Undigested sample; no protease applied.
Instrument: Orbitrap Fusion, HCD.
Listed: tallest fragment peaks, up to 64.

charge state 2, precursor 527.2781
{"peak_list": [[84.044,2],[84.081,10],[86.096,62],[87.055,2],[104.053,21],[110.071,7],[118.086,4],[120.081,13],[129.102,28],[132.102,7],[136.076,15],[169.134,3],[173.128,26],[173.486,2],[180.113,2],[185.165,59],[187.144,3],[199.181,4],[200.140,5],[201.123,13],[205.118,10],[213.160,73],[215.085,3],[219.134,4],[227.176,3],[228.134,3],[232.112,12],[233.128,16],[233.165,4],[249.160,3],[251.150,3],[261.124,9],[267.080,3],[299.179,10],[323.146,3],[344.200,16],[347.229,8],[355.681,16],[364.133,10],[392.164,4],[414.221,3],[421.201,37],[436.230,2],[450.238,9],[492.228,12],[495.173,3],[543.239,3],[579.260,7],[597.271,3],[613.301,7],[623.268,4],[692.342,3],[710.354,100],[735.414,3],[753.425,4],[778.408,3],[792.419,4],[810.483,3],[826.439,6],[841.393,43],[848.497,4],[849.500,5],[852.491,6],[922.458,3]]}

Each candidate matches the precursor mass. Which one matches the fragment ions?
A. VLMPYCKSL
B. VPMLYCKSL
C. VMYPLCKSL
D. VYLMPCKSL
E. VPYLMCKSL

Candidate A. In terms of matched b and y ions, the counts are 12 for A, 6 for B, 5 for C, 5 for D and 5 for E.

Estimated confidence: very strong, 99%
Peak identities:
84.081 → immonium K-NH3
86.096 → immonium L/I
104.053 → immonium M
132.102 → y1
136.076 → immonium Y
185.165 → a2
201.123 → y2-H2O
213.160 → b2
219.134 → y2
232.112 → internal-CK
233.128 → internal-PY-CO
261.124 → internal-PY
267.080 → internal-YC
344.200 → b3
347.229 → y3
355.681 → y6^2
364.133 → internal-PYC
392.164 → internal-MPY
421.201 → y7^2
450.238 → y4
492.228 → internal-PYCK
495.173 → internal-MPYC
579.260 → internal-PYCKS
613.301 → y5
692.342 → y6-H2O
710.354 → y6
841.393 → y7
922.458 → b8